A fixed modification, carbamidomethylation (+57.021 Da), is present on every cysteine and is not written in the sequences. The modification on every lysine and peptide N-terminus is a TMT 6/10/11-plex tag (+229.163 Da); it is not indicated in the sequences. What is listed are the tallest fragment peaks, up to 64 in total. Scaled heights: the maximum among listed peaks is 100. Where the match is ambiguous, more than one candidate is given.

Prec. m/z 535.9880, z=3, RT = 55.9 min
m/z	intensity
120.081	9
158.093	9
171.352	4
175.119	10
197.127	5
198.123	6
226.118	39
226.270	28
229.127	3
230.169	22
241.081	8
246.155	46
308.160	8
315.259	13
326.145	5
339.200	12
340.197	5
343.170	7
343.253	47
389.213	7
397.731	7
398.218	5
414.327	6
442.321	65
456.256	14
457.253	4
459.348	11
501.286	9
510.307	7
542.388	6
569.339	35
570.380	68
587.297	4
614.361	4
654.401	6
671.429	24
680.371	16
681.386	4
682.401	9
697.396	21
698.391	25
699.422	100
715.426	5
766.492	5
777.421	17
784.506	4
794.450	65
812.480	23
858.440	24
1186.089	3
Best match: IVQELPQLLD[Dehydrated]AR
Probability: 90%
PTMs: dehydration on D10
Molecular formula: C70[13C]4H125N18[15N]O20
Monoisotopic mass: 1604.9453 Da
Error: -1.9 ppm
Protein: Neutral cholesterol ester hydrolase 1 (NCEH1, Q6PIU2)
Residues: 312-323
Species: Homo sapiens
What each peak is: 699.422: b4, 570.380: b3, 442.321: b2, 794.450: y7, 343.253: b1, 246.155: y2, 226.118: int(PQ), 569.339: y5, 671.429: a4, 230.169: cleaved tag, 697.396: y6, 777.421: y7-NH3, 680.371: y6-NH3, 456.256: y4, 315.259: a1, 339.200: int(LPQ), 175.119: y1, 682.401: b4-NH3, 158.093: y1-NH3, 343.170: y3, 397.731: y7²⁺, 389.213: y7-NH3²⁺, 542.388: a3, 414.327: a2, 198.123: int(PQ-CO), 340.197: y6-H2O²⁺, 326.145: y3-NH3, 229.127: y2-NH3

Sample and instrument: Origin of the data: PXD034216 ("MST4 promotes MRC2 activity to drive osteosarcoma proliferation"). organism=Homo sapiens. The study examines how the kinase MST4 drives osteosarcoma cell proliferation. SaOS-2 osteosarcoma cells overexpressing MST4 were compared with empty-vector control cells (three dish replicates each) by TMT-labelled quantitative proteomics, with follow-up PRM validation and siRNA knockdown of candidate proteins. Cell pellets lysed in SDT buffer, FASP trypsin digestion, TMT 6-plex labelling, high-pH reverse-phase fractionation, nanoLC C18 separation, Orbitrap data-dependent top10 HCD acquisition in positive mode. Conditions of this sample: strain: SaOS-2; material: osteosarcoma cells; tmt mix: MST4 overexpression and empty vector control, three replicates each. Proteolytic enzyme: trypsin. Spectra were acquired by HCD fragmentation; the instrument was Orbitrap Fusion.